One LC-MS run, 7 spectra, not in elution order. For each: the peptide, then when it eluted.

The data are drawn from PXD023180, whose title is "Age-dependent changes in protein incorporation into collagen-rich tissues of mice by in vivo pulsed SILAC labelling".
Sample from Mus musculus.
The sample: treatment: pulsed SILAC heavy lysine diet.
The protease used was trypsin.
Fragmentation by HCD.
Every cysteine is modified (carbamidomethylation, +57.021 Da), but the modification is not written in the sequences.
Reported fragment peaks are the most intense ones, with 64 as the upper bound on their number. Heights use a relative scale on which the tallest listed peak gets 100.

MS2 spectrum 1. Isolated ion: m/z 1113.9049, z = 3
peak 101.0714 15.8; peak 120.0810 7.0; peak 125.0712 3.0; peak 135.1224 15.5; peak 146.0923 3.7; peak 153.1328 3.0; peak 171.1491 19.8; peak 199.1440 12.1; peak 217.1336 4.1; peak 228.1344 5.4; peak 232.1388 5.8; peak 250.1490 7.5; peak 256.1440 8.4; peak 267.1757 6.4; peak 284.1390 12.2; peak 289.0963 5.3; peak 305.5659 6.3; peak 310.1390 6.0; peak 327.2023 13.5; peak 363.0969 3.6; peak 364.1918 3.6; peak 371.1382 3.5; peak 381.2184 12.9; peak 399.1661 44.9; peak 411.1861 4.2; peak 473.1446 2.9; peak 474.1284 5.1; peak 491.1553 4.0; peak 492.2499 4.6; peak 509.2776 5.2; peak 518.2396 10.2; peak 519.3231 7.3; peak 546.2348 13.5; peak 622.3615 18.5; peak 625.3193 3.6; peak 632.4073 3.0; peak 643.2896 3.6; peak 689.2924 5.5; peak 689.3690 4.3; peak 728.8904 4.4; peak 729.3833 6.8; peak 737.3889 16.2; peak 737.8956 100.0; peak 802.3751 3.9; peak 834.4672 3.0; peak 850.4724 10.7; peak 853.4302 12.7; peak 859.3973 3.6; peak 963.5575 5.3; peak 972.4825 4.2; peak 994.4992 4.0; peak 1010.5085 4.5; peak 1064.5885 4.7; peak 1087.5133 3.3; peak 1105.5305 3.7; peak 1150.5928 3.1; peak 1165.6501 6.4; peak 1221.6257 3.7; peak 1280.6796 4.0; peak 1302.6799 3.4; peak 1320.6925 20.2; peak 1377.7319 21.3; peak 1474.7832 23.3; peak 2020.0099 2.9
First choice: VVQCSDLGLDK(+6.02)VPWDFPPDTTLLDLQNNK(+6.02)
Confidence: confident, 99%
Competing matches: none close
Fragment matches: 101.0714 = immonium Q | 120.0810 = immonium F | 135.1224 = y(1)-H2O | 153.1328 = y(1) | 171.1491 = a(2) | 199.1440 = b(2) | 228.1344 = internal VQ | 250.1490 = y(2)-NH3 | 256.1440 = internal PW-CO | 267.1757 = y(2) | 284.1390 = internal PW | 289.0963 = internal QC | 310.1390 = internal PPD | 327.2023 = b(3) | 363.0969 = internal CSD | 364.1918 = y(3)-NH3 | 381.2184 = y(3) | 399.1661 = internal PWD | 411.1861 = internal PPDT | 491.1553 = internal QCSD | 492.2499 = y(4)-NH3 | 509.2776 = y(4) | 546.2348 = internal PWDF | 622.3615 = y(5) | 625.3193 = internal PPDTTL | 643.2896 = internal PWDFP | 689.2924 = b(6) | 689.3690 = y(12)++ | 728.8904 = y(13)-H2O++ | 729.3833 = y(13)-NH3++ | 737.3889 = y(6) | 737.8956 = y(13)++ | 802.3751 = b(7) | 850.4724 = y(7) | 859.3973 = b(8) | 963.5575 = y(8) | 972.4825 = b(9) | 1010.5085 = y(17)++ | 1087.5133 = b(10) | 1165.6501 = y(10) | 1221.6257 = b(11) | 1280.6796 = y(11) | 1302.6799 = b(12)-H2O | 1320.6925 = b(12) | 1377.7319 = y(12) | 1474.7832 = y(13) | 2020.0099 = y(17)
tR = 66.6 min

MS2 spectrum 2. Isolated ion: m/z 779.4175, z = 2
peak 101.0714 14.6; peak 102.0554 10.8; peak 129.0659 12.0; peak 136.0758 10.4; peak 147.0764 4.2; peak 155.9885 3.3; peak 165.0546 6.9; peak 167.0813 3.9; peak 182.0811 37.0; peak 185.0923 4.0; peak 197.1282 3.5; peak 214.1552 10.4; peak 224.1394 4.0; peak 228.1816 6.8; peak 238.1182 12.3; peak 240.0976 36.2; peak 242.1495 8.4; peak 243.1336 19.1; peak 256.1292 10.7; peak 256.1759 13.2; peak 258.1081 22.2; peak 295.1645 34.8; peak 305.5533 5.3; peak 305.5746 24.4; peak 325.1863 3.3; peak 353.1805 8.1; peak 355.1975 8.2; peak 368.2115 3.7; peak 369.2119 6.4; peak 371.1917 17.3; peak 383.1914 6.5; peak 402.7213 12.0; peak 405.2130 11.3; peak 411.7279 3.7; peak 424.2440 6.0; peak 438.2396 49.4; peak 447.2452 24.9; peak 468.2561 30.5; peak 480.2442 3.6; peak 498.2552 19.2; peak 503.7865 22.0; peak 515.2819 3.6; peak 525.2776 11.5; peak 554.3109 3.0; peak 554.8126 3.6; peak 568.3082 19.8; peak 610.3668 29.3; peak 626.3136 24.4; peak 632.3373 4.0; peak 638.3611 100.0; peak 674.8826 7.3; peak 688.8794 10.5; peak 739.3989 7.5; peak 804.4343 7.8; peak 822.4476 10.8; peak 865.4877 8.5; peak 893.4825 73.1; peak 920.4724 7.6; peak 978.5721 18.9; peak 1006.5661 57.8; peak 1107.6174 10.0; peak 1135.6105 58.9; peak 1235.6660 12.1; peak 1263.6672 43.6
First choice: RVPDGLPSALEQLY
Confidence: confident, 99%
Competing matches: none close
Fragment matches: 101.0714 = immonium Q | 102.0554 = immonium E | 136.0758 = immonium Y | 167.0813 = internal PS-H2O | 182.0811 = y(1) | 185.0923 = internal PS | 197.1282 = internal VP | 214.1552 = internal QL-CO | 228.1816 = a(2) | 238.1182 = internal PSA-H2O | 240.0976 = internal EQ-H2O | 242.1495 = internal QL | 243.1336 = internal LE | 256.1292 = internal PSA | 256.1759 = b(2) | 258.1081 = internal EQ | 295.1645 = y(2) | 353.1805 = internal LEQ-H2O | 355.1975 = internal GLPS | 368.2115 = b(7)++ | 369.2119 = internal LPSA | 371.1917 = internal LEQ | 383.1914 = internal PDGL | 402.7213 = b(8)-H2O++ | 405.2130 = y(3)-H2O | 411.7279 = b(8)++ | 438.2396 = b(9)-H2O++ | 447.2452 = b(9)++ | 468.2561 = b(4) | 480.2442 = internal PDGLP | 498.2552 = internal PSALE | 503.7865 = b(10)++ | 525.2776 = b(5) | 568.3082 = b(11)++ | 610.3668 = a(6) | 626.3136 = internal PSALEQ | 632.3373 = b(12)++ | 638.3611 = b(6) | 688.8794 = b(13)++ | 804.4343 = b(8)-H2O | 822.4476 = b(8) | 865.4877 = a(9) | 893.4825 = b(9) | 920.4724 = y(8) | 978.5721 = a(10) | 1006.5661 = b(10) | 1107.6174 = a(11) | 1135.6105 = b(11) | 1235.6660 = a(12) | 1263.6672 = b(12)
tR = 59.8 min

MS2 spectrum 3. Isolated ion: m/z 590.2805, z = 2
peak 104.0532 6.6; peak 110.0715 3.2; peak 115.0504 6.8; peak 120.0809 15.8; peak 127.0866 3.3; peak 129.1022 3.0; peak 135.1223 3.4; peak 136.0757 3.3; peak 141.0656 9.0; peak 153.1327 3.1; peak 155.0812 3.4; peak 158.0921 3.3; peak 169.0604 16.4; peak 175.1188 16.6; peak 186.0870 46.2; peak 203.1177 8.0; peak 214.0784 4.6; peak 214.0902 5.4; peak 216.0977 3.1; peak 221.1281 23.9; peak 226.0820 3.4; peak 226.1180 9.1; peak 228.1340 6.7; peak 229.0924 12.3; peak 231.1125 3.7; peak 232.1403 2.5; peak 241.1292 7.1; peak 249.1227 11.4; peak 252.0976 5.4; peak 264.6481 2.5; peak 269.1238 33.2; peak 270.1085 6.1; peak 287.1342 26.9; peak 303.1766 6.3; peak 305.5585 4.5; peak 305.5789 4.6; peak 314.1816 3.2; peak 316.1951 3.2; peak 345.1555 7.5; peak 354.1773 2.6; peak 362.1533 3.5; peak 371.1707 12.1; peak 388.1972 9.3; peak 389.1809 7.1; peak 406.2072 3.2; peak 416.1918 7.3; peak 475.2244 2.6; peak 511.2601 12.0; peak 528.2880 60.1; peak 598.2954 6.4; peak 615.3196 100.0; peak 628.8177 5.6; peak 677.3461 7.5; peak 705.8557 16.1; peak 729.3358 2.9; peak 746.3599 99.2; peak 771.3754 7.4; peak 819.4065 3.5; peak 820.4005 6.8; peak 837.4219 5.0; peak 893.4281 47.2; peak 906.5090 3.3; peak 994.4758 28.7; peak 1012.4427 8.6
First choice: ANTFMSPQQR
Confidence: confident, 99%
Competing matches: none close
Fragment matches: 104.0532 = immonium M | 120.0809 = immonium F | 158.0921 = a(2) | 169.0604 = b(2)-NH3 | 175.1188 = y(1) | 186.0870 = b(2) | 216.0977 = internal NT | 221.1281 = internal TF-CO | 226.1180 = internal PQ | 231.1125 = internal TF-H2O | 249.1227 = internal TF | 269.1238 = b(3)-H2O | 270.1085 = b(3)-NH3 | 287.1342 = b(3) | 303.1766 = y(2) | 354.1773 = internal PQQ | 416.1918 = b(4)-H2O | 511.2601 = y(4)-NH3 | 528.2880 = y(4) | 598.2954 = y(5)-NH3 | 615.3196 = y(5) | 729.3358 = y(6)-NH3 | 746.3599 = y(6) | 893.4281 = y(7) | 994.4758 = y(8)
tR = 29.4 min

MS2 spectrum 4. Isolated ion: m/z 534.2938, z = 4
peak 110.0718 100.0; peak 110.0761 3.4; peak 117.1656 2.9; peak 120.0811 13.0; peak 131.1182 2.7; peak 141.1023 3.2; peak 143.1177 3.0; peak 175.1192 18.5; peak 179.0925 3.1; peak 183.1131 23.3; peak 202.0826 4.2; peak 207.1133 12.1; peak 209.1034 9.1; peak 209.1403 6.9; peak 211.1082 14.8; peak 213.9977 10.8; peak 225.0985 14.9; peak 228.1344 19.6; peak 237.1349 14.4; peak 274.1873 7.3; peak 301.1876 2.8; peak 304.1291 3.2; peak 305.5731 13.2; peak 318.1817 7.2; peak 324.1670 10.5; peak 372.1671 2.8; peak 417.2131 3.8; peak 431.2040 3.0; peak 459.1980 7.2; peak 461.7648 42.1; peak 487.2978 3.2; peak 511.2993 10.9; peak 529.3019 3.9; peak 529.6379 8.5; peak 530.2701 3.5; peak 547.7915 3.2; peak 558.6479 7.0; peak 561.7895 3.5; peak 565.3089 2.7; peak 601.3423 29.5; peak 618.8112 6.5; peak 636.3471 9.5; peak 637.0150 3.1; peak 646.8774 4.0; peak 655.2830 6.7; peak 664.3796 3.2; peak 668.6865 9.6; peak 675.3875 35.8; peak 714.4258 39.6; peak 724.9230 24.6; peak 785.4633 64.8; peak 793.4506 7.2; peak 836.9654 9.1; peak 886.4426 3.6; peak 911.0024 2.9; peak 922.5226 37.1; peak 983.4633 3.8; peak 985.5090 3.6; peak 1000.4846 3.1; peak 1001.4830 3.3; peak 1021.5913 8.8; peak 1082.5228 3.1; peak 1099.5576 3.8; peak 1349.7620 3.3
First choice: LNSFSHVGTGIVHAINNVVR
Confidence: confident, 99%
Competing matches: none close
Fragment matches: 110.0718 = immonium H | 120.0811 = immonium F | 175.1192 = y(1) | 202.0826 = internal NS | 209.1034 = internal HA | 209.1403 = internal HV-CO | 211.1082 = b(2)-NH3 | 225.0985 = internal SH | 228.1344 = b(2) | 237.1349 = internal HV | 274.1873 = y(2) | 324.1670 = internal SHV | 372.1671 = internal FSH | 459.1980 = internal SFSH | 461.7648 = y(8)++ | 487.2978 = y(4) | 511.2993 = y(9)++ | 529.3019 = y(15)+++ | 601.3423 = y(5) | 636.3471 = y(18)+++ | 646.8774 = y(12)++ | 675.3875 = y(13)++ | 714.4258 = y(6) | 724.9230 = y(14)++ | 785.4633 = y(7) | 793.4506 = y(15)++ | 836.9654 = y(16)++ | 922.5226 = y(8) | 983.4633 = b(10)-NH3 | 1000.4846 = b(10) | 1001.4830 = b(10) 13C | 1021.5913 = y(9) | 1349.7620 = y(13)
tR = 48.9 min

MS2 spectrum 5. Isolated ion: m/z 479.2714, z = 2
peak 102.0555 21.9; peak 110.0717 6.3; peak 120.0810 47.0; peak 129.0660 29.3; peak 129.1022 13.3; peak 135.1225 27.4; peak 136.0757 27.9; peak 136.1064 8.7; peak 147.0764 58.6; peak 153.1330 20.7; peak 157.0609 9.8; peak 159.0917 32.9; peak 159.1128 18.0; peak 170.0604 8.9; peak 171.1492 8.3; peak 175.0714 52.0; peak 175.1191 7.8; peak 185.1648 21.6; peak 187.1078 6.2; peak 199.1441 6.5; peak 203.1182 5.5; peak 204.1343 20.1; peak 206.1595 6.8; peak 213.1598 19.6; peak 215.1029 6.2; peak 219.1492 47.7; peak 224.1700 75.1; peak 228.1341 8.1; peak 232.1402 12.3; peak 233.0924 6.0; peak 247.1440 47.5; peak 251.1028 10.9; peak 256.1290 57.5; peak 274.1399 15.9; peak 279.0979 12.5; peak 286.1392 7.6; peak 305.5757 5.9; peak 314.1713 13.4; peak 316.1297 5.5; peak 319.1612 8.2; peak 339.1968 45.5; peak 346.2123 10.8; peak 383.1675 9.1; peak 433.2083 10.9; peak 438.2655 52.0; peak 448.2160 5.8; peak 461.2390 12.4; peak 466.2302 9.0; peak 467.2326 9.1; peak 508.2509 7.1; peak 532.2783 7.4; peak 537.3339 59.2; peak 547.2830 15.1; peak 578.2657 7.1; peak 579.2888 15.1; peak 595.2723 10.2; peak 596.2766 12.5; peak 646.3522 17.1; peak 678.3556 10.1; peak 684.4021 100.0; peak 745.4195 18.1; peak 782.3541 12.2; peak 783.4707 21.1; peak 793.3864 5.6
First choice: SSVFVVDAK(+6.02)
Confidence: confident, 99%
Competing matches: none close
Fragment matches: 120.0810 = immonium F | 135.1225 = y(1)-H2O | 136.1064 = y(1)-NH3 | 147.0764 = a(2) | 153.1330 = y(1) | 157.0609 = b(2)-H2O | 159.1128 = internal SV-CO | 171.1492 = internal VV-CO | 175.0714 = b(2) | 187.1078 = internal SV | 199.1441 = internal VV | 206.1595 = y(2)-H2O | 215.1029 = internal VD | 219.1492 = internal VF-CO | 224.1700 = y(2) | 247.1440 = internal VF | 256.1290 = b(3)-H2O | 274.1399 = b(3) | 286.1392 = internal VDA | 314.1713 = internal VVD | 339.1968 = y(3) | 346.2123 = internal VFV | 438.2655 = y(4) | 461.2390 = internal FVVD | 537.3339 = y(5) | 684.4021 = y(6) | 783.4707 = y(7)
tR = 36.4 min

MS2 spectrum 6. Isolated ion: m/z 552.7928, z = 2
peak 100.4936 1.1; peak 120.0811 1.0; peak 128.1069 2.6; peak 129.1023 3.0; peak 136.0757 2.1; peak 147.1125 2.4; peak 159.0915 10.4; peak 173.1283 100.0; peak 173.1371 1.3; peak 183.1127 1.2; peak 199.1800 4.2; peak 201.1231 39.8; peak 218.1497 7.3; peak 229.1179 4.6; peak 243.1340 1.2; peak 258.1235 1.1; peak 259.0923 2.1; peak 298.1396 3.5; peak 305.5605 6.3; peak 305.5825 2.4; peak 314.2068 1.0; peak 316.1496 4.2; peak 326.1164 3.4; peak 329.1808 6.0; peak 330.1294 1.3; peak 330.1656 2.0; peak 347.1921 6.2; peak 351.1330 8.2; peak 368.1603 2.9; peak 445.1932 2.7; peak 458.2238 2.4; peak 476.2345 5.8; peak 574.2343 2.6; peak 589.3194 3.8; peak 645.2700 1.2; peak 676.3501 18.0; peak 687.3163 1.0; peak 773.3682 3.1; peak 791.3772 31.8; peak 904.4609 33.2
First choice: SLLN(+0.98)SLEEAK
Confidence: confident, 99%
Competing matches: none close
Fragment matches: 129.1023 = y(1)-H2O | 147.1125 = y(1) | 173.1283 = a(2) | 183.1127 = b(2)-H2O | 201.1231 = b(2) | 218.1497 = y(2) | 229.1179 = internal LN(+0.98) | 243.1340 = internal LE | 259.0923 = internal EE | 298.1396 = internal LN(+0.98)S-H2O | 314.2068 = b(3) | 316.1496 = internal LN(+0.98)S | 329.1808 = y(3)-H2O | 330.1294 = internal EEA | 330.1656 = y(3)-NH3 | 347.1921 = y(3) | 445.1932 = internal N(+0.98)SLE | 458.2238 = y(4)-H2O | 476.2345 = y(4) | 589.3194 = y(5) | 676.3501 = y(6) | 773.3682 = y(7)-H2O | 791.3772 = y(7) | 904.4609 = y(8)
tR = 51.0 min

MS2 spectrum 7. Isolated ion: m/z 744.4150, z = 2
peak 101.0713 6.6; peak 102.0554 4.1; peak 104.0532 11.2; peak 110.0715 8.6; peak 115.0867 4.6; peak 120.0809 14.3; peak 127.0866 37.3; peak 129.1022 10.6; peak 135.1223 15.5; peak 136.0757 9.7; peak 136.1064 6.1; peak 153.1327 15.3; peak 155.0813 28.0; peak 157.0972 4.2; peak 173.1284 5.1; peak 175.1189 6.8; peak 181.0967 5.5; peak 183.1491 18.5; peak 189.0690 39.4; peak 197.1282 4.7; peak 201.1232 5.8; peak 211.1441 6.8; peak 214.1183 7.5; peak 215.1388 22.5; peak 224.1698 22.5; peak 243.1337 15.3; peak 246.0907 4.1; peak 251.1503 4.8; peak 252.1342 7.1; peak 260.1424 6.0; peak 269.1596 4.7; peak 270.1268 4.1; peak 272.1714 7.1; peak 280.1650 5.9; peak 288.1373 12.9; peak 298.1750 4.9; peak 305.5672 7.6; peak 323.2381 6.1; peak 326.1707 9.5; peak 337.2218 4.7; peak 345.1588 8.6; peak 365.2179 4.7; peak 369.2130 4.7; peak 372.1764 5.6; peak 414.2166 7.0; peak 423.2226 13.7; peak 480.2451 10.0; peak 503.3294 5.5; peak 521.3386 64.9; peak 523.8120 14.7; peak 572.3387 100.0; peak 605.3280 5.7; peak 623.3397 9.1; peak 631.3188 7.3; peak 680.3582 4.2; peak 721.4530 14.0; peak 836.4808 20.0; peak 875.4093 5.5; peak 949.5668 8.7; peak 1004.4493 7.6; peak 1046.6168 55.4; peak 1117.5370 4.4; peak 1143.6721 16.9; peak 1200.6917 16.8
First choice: MGVGPPLDSIPTVAK(+6.02)
Confidence: confident, 99%
Competing matches: none close
Fragment matches: 104.0532 = immonium M | 127.0866 = internal GP-CO | 129.1022 = internal GV-CO | 135.1223 = y(1)-H2O | 136.1064 = y(1)-NH3 | 153.1327 = y(1) | 155.0813 = internal GP | 157.0972 = internal GV | 173.1284 = internal SI-CO | 183.1491 = internal PL-CO | 189.0690 = b(2) | 201.1232 = internal SI | 211.1441 = internal PL | 214.1183 = internal GVG | 224.1698 = y(2) | 252.1342 = internal GPP | 260.1424 = a(3) | 270.1268 = b(3)-H2O | 280.1650 = internal SIP-H2O | 288.1373 = b(3) | 298.1750 = internal SIP | 323.2381 = y(3) | 326.1707 = internal PLD | 345.1588 = b(4) | 365.2179 = internal GPPL | 369.2130 = internal PTVA | 423.2226 = internal PPLD | 503.3294 = y(5)-H2O | 521.3386 = y(5) | 523.8120 = y(10)++ | 572.3387 = y(11)++ | 623.3397 = internal PPLDSI | 721.4530 = y(7) | 836.4808 = y(8) | 949.5668 = y(9) | 1046.6168 = y(10) | 1143.6721 = y(11) | 1200.6917 = y(12)
tR = 51.1 min